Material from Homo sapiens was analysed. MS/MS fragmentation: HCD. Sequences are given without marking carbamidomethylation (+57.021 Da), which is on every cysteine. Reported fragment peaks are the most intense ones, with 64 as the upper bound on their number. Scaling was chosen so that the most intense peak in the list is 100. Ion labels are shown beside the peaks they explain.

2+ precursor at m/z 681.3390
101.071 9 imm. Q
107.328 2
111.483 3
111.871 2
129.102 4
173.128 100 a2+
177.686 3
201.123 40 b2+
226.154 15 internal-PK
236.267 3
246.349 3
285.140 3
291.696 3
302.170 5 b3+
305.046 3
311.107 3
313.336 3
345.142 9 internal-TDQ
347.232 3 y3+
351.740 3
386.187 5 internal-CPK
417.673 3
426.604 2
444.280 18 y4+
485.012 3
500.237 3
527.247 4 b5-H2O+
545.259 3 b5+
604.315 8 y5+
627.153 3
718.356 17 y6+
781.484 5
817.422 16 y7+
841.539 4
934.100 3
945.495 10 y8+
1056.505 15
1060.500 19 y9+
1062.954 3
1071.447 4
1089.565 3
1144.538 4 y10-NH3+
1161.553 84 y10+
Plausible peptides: {"TVTDQVNCPKLS": "high, 99%"}
Cleavages seen: 8 of 11
Species: Homo sapiens